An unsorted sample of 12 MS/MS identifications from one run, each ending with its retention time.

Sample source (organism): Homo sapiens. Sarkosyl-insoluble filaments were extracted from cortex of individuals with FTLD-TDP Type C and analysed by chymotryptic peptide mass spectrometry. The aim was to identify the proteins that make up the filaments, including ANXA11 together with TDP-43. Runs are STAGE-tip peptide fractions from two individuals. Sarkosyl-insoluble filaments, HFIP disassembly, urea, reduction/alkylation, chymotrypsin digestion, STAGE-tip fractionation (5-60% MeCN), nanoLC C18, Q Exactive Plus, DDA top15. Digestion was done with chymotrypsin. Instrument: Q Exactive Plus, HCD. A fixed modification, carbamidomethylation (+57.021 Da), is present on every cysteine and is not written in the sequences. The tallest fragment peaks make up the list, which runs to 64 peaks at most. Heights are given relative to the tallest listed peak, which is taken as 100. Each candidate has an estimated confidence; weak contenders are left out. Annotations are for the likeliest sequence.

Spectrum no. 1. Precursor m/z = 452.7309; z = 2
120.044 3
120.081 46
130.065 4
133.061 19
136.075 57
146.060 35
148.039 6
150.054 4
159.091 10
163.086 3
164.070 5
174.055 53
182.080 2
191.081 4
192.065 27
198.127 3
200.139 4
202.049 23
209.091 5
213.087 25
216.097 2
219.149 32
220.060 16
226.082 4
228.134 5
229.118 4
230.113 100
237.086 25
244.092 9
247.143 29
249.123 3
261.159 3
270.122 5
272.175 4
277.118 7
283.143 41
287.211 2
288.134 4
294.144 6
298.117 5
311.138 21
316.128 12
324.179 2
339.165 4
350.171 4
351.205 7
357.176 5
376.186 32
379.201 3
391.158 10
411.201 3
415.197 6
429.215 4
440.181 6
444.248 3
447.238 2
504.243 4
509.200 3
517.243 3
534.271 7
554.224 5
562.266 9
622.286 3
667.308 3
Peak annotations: 120.081 = Imm-F, 133.061 = y1+, 159.091 = Imm-W, 213.087 = y2-NH3+, 219.149 = a2+, 230.113 = y2+, 247.143 = b2+, 376.186 = b3+, 411.201 = int(EWI-H2O), 415.197 = int(VEW), 429.215 = int(EWI), 534.271 = a4+, 562.266 = b4+
Candidates, best first:
- FVEWIPN	almost certain
Eluted at 92.2 min

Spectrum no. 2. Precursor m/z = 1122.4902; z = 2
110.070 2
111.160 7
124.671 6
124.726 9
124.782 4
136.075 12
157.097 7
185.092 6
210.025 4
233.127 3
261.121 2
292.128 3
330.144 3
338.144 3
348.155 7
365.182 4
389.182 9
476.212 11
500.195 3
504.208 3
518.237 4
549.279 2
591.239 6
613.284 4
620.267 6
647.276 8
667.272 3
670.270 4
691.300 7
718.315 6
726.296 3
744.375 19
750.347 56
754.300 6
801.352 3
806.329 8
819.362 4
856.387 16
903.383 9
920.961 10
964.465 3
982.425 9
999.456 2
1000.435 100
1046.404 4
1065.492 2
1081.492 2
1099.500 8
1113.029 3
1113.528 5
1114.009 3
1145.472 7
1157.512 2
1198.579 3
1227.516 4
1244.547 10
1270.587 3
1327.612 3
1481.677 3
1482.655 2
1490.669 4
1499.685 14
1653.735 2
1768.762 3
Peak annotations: 110.070 = Imm-H, 136.075 = Imm-Y, 157.097 = a2+, 185.092 = b2+, 233.127 = int(PY-CO), 261.121 = int(PY), 292.128 = int(YQ), 330.144 = b3-H2O+, 338.144 = int(AHE), 348.155 = b3+, 389.182 = int(PYQ), 476.212 = b4+, 504.208 = int(PYQD), 518.237 = int(PPN(+0.98)AH), 591.239 = b5+, 620.267 = y5+, 647.276 = int(PPN(+0.98)AHE), 667.272 = int(PYQDY), 691.300 = y6+, 754.300 = b6+, 806.329 = y7+, 903.383 = y8+, 982.425 = y9-H2O+, 1000.435 = y9+, 1046.404 = b8+, 1081.492 = y10-H2O+, 1099.500 = y10+, 1145.472 = b9+, 1198.579 = y11+, 1227.516 = b10-NH3+, 1244.547 = b10+, 1327.612 = y12+, 1490.669 = y13+, 1653.735 = y14+, 1768.762 = y15+
Candidates, best first:
- SPYQDYYEVVPPN(+0.98)AHEATY	almost certain
Eluted at 82.6 min

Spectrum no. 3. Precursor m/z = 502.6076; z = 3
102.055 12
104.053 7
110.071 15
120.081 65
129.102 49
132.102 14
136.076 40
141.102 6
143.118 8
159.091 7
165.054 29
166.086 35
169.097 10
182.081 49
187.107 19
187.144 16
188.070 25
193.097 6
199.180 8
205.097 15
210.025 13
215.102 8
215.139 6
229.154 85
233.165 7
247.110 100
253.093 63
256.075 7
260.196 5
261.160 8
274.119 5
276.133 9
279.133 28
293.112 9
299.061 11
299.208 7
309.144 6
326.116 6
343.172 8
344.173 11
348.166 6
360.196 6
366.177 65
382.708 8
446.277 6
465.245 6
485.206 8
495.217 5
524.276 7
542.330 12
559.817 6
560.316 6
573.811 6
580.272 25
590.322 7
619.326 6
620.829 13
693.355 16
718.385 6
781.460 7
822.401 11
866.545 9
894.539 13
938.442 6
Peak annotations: 104.053 = Imm-M, 110.071 = Imm-H, 247.110 = y2+, 253.093 = b2+, 348.166 = b3-H2O+, 360.196 = y3+, 366.177 = b3+, 524.276 = b11++, 573.811 = b12++, 619.326 = b6+, 718.385 = b7+
Candidates, best first:
- DHIPVGVGSKGVIPM	almost certain
Eluted at 78.4 min

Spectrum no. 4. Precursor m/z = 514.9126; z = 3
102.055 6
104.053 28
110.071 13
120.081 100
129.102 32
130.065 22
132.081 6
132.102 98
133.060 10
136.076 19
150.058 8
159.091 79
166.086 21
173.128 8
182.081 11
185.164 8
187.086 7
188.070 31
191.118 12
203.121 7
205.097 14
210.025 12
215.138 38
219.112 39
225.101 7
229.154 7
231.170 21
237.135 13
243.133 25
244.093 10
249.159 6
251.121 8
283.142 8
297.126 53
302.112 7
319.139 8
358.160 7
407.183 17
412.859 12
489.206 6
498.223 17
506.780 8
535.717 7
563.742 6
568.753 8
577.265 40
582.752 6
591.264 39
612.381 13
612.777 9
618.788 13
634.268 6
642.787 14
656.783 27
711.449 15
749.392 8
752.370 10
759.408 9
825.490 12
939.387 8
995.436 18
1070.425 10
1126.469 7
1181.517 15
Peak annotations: 102.055 = Imm-E, 104.053 = Imm-M, 110.071 = Imm-H, 132.102 = y1+, 159.091 = Imm-W, 215.138 = a2+, 231.170 = y2+, 243.133 = b2+, 358.160 = b3+, 498.223 = b9++, 582.752 = b10-NH3++, 591.264 = b10++, 656.783 = b11++, 995.436 = b9+, 1181.517 = b10+
Candidates, best first:
- LEN(+0.98)GKHDEAWMVL	almost certain
Eluted at 88.8 min

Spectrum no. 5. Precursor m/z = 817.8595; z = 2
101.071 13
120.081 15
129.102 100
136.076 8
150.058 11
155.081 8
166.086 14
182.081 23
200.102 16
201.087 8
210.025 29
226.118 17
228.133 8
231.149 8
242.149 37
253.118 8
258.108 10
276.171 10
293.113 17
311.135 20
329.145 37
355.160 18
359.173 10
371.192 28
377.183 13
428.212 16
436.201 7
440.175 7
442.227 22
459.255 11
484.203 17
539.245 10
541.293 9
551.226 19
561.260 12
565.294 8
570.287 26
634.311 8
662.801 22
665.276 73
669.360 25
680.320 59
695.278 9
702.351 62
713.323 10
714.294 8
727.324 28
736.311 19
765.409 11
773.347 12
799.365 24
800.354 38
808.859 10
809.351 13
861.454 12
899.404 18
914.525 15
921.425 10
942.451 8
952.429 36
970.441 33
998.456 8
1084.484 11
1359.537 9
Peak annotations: 120.081 = Imm-F, 136.076 = Imm-Y, 182.081 = y1+, 226.118 = int(APG), 258.108 = int(GAE), 276.171 = b2+, 293.113 = y2-H2O+, 355.160 = int(PGAE), 436.201 = b3+, 484.203 = int(PGAEE), 551.226 = b4+, 662.801 = b12++, 665.276 = y6+, 714.294 = b5+, 727.324 = b13++, 736.311 = y7+, 808.859 = precursor-H2O++, 809.351 = precursor-NH3++, 899.404 = b7+, 921.425 = y9+, 942.451 = a8+, 952.429 = b8-H2O+, 970.441 = b8+, 1084.484 = y10+, 1359.537 = y12+
Candidates, best first:
- KFCDYGKAPGAEEY	almost certain
Eluted at 42.2 min

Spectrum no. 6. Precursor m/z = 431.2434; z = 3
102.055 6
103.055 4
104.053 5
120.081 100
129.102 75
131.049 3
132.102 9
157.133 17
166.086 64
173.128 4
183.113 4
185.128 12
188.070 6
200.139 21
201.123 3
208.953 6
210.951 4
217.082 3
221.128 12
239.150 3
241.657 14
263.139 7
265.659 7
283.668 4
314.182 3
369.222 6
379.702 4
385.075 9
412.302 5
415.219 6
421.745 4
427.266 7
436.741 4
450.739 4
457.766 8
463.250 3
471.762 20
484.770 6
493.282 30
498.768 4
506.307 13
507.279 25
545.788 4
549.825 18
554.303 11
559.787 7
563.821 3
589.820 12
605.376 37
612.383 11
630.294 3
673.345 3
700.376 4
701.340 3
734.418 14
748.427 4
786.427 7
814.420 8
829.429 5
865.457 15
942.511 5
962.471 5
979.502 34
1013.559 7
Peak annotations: 102.055 = Imm-E, 104.053 = Imm-M, 120.081 = Imm-F, 157.133 = a2+, 166.086 = y1+, 185.128 = b2+, 200.139 = int(AK), 314.182 = int(AKN), 427.266 = b4+, 463.250 = b8-NH3++, 471.762 = b8++, 498.768 = b9-NH3++, 506.307 = y4+, 507.279 = b9++, 545.788 = y9-NH3++, 554.303 = y9++, 563.821 = b10++, 589.820 = y10++, 605.376 = y5+, 734.418 = y6+, 865.457 = y7+, 942.511 = b8+, 962.471 = y8-NH3+, 979.502 = y8+, 1013.559 = b9+
Candidates, best first:
- LAKNMEVRAIF	almost certain
Eluted at 71.5 min

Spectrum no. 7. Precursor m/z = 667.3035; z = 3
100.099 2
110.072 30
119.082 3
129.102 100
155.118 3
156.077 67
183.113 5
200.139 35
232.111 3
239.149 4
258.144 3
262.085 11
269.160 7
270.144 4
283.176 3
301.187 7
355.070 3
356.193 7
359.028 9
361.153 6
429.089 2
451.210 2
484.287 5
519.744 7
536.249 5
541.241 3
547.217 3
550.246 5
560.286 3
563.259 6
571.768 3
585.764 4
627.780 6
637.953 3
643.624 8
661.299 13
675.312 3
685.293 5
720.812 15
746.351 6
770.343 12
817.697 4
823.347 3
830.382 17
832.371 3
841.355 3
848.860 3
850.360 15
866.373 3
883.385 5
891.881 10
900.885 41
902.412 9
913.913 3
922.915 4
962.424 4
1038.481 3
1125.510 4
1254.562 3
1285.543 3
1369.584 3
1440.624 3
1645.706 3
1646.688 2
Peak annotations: 110.072 = Imm-H, 156.077 = y1+, 183.113 = b2-NH3+, 200.139 = b2+, 258.144 = int(EK), 262.085 = int(TC), 269.160 = y2+, 283.176 = b3-H2O+, 301.187 = b3+, 356.193 = y3+, 361.153 = int(TCV), 451.210 = y8++, 484.287 = y4+, 519.744 = y9++, 541.241 = b10-H2O++, 550.246 = b10++, 560.286 = b5+, 563.259 = y10++, 585.764 = b11++, 627.780 = y11++, 643.624 = y17+++, 661.299 = precursor-H2O+++, 685.293 = y12++, 720.812 = y13++, 746.351 = b7+, 770.343 = y14++, 830.382 = y7+, 841.355 = y15-H2O++, 850.360 = y15++, 866.373 = b16++, 891.881 = y16-H2O++, 900.885 = y16++, 913.913 = b17-H2O++, 922.915 = b17++, 962.424 = b9+, 1038.481 = y9+, 1125.510 = y10+, 1254.562 = y11+, 1369.584 = y12+, 1440.624 = y13+
Candidates, best first:
- AKTCVADESHAGCEKSLH	almost certain
Eluted at 14.6 min

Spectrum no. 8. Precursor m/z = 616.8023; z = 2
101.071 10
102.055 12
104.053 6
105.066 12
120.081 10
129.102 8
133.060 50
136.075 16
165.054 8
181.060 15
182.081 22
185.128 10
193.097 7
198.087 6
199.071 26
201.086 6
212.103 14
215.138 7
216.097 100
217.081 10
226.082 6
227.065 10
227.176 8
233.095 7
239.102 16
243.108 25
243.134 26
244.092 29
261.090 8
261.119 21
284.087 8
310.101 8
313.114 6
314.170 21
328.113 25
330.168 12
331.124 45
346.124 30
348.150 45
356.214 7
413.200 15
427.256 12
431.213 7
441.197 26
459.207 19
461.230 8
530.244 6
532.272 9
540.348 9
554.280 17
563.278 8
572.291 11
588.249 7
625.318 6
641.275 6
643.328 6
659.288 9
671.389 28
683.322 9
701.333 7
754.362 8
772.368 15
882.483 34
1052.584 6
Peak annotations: 101.071 = Imm-Q, 102.055 = a1+, 133.060 = y1+, 185.128 = int(AI), 198.087 = int(SQ-H2O), 199.071 = b2-H2O+, 201.086 = int(EA), 215.138 = int(EI-CO), 216.097 = int(SQ), 217.081 = b2+, 227.176 = int(IL), 243.108 = y2-H2O+, 243.134 = int(EI), 244.092 = y2-NH3+, 261.119 = y2+, 314.170 = int(LEA), 328.113 = b3-H2O+, 330.168 = int(SEI), 331.124 = y3-NH3+, 346.124 = b3+, 348.150 = y3+, 356.214 = int(EIL), 427.256 = int(ILEA), 431.213 = a4+, 441.197 = b4-H2O+, 459.207 = b4+, 461.230 = y4+, 532.272 = y5+, 554.280 = b5-H2O+, 572.291 = b5+, 683.322 = b6-H2O+, 701.333 = b6+, 754.362 = b7-H2O+, 772.368 = b7+
Candidates, best first:
- ESEILEAISQN	almost certain
Eluted at 86.6 min

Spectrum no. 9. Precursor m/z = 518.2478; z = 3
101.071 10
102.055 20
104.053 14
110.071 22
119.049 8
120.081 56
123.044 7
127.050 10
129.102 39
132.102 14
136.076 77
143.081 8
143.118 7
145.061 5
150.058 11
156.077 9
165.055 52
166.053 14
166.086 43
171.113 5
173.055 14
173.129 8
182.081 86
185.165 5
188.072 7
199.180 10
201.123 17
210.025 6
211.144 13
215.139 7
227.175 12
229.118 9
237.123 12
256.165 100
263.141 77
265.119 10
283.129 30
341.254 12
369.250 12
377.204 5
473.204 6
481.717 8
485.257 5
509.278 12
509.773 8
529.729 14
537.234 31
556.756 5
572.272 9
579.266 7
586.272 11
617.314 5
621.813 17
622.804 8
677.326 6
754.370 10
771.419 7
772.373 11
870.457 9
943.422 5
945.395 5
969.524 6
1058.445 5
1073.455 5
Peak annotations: 102.055 = Imm-E, 104.053 = Imm-M, 136.076 = Imm-Y, 145.061 = a2+, 173.055 = b2+, 182.081 = y1+, 265.119 = y2-H2O+, 283.129 = y2+, 529.729 = b9++, 537.234 = b5-H2O+, 586.272 = b10++, 617.314 = y10-H2O++, 677.326 = b12-H2O++, 943.422 = b8+, 1058.445 = b9+
Candidates, best first:
- GDEPREKMDLVTY	almost certain
Eluted at 56.4 min

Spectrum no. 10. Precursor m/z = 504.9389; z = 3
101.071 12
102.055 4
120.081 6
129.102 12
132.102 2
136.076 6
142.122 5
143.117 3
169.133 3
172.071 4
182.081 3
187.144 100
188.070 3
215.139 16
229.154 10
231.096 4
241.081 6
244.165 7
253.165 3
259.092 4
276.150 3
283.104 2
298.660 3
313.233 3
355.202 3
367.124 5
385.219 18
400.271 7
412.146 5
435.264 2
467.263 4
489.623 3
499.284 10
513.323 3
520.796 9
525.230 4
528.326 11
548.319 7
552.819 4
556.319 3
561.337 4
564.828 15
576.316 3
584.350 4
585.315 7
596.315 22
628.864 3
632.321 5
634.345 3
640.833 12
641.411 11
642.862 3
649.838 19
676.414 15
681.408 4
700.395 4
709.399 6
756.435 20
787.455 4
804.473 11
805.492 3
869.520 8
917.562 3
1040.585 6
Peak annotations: 101.071 = Imm-Q, 102.055 = Imm-E, 129.102 = y1-H2O+, 172.071 = int(GN), 187.144 = a2+, 215.139 = b2+, 231.096 = int(EE-CO), 241.081 = int(EE-H2O), 244.165 = y2+, 259.092 = int(EE), 435.264 = y7++, 520.796 = y9++, 528.326 = y4+, 576.316 = y10-H2O++, 585.315 = y10++, 640.833 = y11-H2O++, 641.411 = y5+, 649.838 = y11++, 756.435 = y6+, 869.520 = y7+, 1040.585 = y9+
Candidates, best first:
- TIEEGNLDIQRPK	almost certain
Eluted at 45.0 min

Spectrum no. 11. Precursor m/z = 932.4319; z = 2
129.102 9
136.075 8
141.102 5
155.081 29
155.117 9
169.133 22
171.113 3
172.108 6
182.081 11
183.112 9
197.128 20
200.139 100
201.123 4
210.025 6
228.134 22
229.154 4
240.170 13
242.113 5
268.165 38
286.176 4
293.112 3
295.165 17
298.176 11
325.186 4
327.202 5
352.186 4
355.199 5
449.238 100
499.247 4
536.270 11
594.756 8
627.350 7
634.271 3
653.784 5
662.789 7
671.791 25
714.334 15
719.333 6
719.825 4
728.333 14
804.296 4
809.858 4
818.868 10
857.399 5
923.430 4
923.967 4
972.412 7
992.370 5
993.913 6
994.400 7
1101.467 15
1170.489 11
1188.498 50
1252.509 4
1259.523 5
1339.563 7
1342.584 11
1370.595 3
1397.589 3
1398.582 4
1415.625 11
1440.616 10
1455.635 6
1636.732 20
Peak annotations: 136.075 = Imm-Y, 155.081 = int(PG), 169.133 = int(PV-CO), 171.113 = int(GL), 182.081 = y1+, 183.112 = int(VT-H2O), 197.128 = int(PV), 200.139 = a2+, 201.123 = int(VT), 228.134 = b2+, 242.113 = int(SPG), 268.165 = int(PGL), 295.165 = y2+, 298.176 = int(PVT), 325.186 = b3+, 352.186 = y3+, 355.199 = int(SPGL), 449.238 = y4+, 499.247 = int(PVTSN), 536.270 = y5+, 809.858 = y15-H2O++, 818.868 = y15++, 923.430 = precursor-H2O++, 1339.563 = y12+, 1415.625 = b13+, 1440.616 = y13+, 1636.732 = y15+
Candidates, best first:
- NIPVTSNKDDDESPGLY	almost certain
Eluted at 59.3 min

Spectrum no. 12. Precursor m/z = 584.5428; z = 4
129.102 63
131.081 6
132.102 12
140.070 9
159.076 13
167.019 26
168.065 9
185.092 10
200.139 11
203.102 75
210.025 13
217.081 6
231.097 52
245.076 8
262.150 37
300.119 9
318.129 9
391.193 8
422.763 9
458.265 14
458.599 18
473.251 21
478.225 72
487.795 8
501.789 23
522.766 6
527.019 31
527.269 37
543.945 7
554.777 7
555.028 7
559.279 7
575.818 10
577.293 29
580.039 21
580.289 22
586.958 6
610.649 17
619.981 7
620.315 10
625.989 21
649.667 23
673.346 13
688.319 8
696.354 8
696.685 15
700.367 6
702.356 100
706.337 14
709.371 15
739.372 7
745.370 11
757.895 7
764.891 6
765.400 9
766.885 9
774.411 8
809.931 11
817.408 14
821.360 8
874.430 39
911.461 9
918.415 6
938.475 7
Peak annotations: 131.081 = int(SA-CO), 159.076 = int(SA), 200.139 = int(AK), 203.102 = a2+, 217.081 = int(ES), 231.097 = b2+, 245.076 = int(DE), 262.150 = y2+, 300.119 = b3-H2O+, 318.129 = b3+, 391.193 = y3+, 473.251 = y13+++, 478.225 = y4+, 527.019 = y20++++, 527.269 = y20++++ isotope, 543.945 = b16+++, 559.279 = y5-H2O+, 577.293 = y5+, 580.039 = precursor-H2O++++, 580.289 = precursor-NH3++++, 586.958 = b17+++, 619.981 = b18+++, 620.315 = b18+++ isotope, 625.989 = y17+++, 649.667 = y18+++, 673.346 = y19+++, 688.319 = y6-H2O+, 700.367 = y13-H2O++, 702.356 = y20+++, 706.337 = y6+, 709.371 = y13++, 745.370 = y21+++, 757.895 = b15++, 766.885 = y14++, 817.408 = y15++, 821.360 = y7+, 874.430 = y16++, 918.415 = b9+, 938.475 = y17++
Candidates, best first:
- TESAAKNTDAVRAAKDEVSESR	almost certain
Eluted at 30.8 min